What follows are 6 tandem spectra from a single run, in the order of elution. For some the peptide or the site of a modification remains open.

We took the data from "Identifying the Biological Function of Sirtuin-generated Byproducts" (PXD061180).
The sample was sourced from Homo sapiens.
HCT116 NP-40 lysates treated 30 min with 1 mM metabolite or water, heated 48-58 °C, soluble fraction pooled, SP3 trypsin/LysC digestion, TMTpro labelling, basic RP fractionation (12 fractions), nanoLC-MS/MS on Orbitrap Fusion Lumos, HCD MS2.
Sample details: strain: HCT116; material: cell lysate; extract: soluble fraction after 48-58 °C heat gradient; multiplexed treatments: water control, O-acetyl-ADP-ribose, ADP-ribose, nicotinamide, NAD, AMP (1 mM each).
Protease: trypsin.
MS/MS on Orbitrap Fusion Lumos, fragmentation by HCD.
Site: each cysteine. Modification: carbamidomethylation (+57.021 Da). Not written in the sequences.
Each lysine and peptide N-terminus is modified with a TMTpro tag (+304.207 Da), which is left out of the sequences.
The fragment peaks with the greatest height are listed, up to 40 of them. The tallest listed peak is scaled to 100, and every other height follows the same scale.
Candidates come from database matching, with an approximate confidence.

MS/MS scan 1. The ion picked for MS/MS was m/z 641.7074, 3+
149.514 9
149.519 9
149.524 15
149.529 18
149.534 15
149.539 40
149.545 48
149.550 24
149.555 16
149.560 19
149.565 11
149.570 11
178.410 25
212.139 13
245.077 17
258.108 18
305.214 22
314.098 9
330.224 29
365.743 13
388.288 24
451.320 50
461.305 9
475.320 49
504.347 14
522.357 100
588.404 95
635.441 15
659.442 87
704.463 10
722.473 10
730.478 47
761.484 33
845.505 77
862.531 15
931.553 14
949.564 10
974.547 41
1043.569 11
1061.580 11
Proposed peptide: GILAADESTGS[Dehydrated]IAK
Chance of being right: 55%
Also possible: GILAADEST[Dehydrated]GSIAK (25%)
The peaks do not settle the modification site.
Labelled peaks under the best match:
- int. DE, 245.077
- int. AAD, 258.108
- cleaved tag, 305.214
- y1, 451.320
- b2, 475.320
- y2-18, 504.347
- y2, 522.357
- b3, 588.404
- y3, 635.441
- b4, 659.442
- y4, 704.463
- b5, 730.478
- y5, 761.484
- b6, 845.505
- y6, 862.531
- y7-18, 931.553
- y7, 949.564
- b7, 974.547
- b8-18, 1043.569
- b8, 1061.580

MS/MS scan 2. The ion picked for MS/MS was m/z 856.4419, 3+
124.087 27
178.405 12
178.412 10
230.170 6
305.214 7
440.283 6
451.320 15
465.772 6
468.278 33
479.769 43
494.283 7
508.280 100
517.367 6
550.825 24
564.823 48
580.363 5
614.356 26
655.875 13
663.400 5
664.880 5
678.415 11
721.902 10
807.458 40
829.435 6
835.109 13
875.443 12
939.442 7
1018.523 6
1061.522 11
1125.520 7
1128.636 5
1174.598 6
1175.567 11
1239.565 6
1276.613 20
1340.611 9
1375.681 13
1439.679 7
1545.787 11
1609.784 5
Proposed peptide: YPIEHGIITNWD[Dehydrated]DM[Oxidation]EK
Chance of being right: 45%
Also possible: YPIEHGIITNWDD[Dehydrated]M[Oxidation]EK (45%)
The peaks do not settle the modification site.
Labelled peaks under the best match:
- cleaved tag, 305.214
- a1, 440.283
- y1, 451.320
- b1, 468.278
- y2, 580.363
- b8^2, 614.356
- b9-18^2, 655.875
- y3-64, 663.400
- b9^2, 664.880
- b3, 678.415
- b10^2, 721.902
- b4, 807.458
- p-64^3, 835.109
- y5-64, 875.443
- y5, 939.442
- y6-64, 1061.522
- y6, 1125.520
- y7-64, 1175.567
- y7, 1239.565
- y8-64, 1276.613
- y8, 1340.611

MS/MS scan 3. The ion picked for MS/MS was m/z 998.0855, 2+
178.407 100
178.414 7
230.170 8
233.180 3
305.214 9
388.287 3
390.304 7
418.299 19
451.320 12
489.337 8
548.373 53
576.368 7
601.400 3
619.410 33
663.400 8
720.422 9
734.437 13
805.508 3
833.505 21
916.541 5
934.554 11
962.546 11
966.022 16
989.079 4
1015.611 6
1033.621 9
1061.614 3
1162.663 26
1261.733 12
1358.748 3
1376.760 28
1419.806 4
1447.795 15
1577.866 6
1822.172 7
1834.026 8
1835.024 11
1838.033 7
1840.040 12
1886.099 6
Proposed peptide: IASSGLTVEVDAPK
Chance of being right: 99%
Chemical formula: C76[13C]14H153N17[15N]4O28 | Theoretical neutral mass: 1994.1545 Da | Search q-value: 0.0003 | From protein: Keratin, type I cytoskeletal 18 (KRT18, P05783) | Position in protein: 228-241 | Termini: one end was not made by the enzyme | Order taken from the database: none
Labelled peaks:
- cleaved tag, 305.214
- a1, 390.304
- b1, 418.299
- y1, 451.320
- b2, 489.337
- y2, 548.373
- b3, 576.368
- y3-18, 601.400
- y3, 619.410
- b4, 663.400
- b5, 720.422
- y4, 734.437
- a6, 805.508
- b6, 833.505
- b7-18, 916.541
- b7, 934.554
- y6, 962.546
- p-18^2, 989.079
- b8-18, 1015.611
- b8, 1033.621
- y7, 1061.614
- b9, 1162.663
- b10, 1261.733
- b11-18, 1358.748
- b11, 1376.760
- y11, 1419.806
- b12, 1447.795
- y13, 1577.866

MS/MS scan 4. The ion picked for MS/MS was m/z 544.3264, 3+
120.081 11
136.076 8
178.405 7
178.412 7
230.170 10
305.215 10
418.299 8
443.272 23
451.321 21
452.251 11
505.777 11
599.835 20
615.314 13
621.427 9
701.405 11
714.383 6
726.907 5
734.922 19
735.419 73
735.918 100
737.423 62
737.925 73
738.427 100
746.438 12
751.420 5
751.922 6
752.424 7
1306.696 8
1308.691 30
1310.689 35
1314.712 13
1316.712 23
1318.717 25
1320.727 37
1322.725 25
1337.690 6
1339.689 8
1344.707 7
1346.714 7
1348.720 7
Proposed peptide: LQAEIEGLK with a sodium ion in place of a proton (+21.982 Da) (unlocalised)
Chance of being right: 40%
Labelled peaks:
- cleaved tag, 305.215
- b1, 418.299
- y5^2, 443.272
- y1, 451.321
- y3, 621.427
- b4, 746.438

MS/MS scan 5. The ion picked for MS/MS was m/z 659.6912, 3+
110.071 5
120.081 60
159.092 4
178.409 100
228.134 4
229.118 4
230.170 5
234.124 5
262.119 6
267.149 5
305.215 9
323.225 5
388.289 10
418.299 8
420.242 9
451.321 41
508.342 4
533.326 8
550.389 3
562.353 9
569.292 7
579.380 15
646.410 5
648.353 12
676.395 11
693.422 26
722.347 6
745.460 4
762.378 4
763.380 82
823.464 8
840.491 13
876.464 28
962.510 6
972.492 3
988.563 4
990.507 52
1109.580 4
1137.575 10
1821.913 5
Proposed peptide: DLDDLNFFNQK
Chance of being right: 99%
Chemical formula: C77[13C]14H139N17[15N]4O27 | Theoretical neutral mass: 1976.0500 Da | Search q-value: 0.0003 | From protein: Eukaryotic translation initiation factor 2 subunit 2 (EIF2S2, P20042) | Position in protein: 69-79 | Termini: one end was not made by the enzyme | Order taken from the database: none
Labelled peaks:
- imm. F, 120.081
- int. LN, 228.134
- int. LD, 229.118
- int. NF-28, 234.124
- int. NF, 262.119
- cleaved tag, 305.215
- b1, 420.242
- y1, 451.321
- b2, 533.326
- y2-17, 562.353
- y2, 579.380
- b3, 648.353
- y3-17, 676.395
- y3, 693.422
- b4, 763.380
- y4-17, 823.464
- y4, 840.491
- b5, 876.464
- a6, 962.510
- b6-18, 972.492
- b6, 990.507
- a7, 1109.580
- b7, 1137.575

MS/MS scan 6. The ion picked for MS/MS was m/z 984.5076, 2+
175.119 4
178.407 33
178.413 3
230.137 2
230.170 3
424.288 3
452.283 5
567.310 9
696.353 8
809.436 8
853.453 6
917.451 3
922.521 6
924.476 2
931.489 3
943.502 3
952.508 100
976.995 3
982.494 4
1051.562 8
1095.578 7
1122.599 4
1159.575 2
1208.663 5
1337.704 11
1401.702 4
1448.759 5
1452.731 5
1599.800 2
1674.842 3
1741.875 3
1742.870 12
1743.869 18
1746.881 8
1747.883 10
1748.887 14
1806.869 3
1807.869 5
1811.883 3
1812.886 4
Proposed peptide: FDEILEASD[Dehydrated]GIM[Oxidation]VAR
Chance of being right: 55%
Also possible: FDEILEAS[Dehydrated]DGIM[Oxidation]VAR (30%)
The peaks do not settle the modification site.
From protein: Pyruvate kinase PKM (PKM, P14618) | Position in protein: 280-294
Labelled peaks under the best match:
- y1, 175.119
- a1, 424.288
- b1, 452.283
- b2, 567.310
- b3, 696.353
- b4, 809.436
- y9-64, 853.453
- y9, 917.451
- b5, 922.521
- p-64^2, 952.508
- y10-64, 982.494
- b6, 1051.562
- y11-64, 1095.578
- b7, 1122.599
- y11, 1159.575
- y12-64, 1208.663
- y13-64, 1337.704
- y13, 1401.702
- y14-64, 1452.731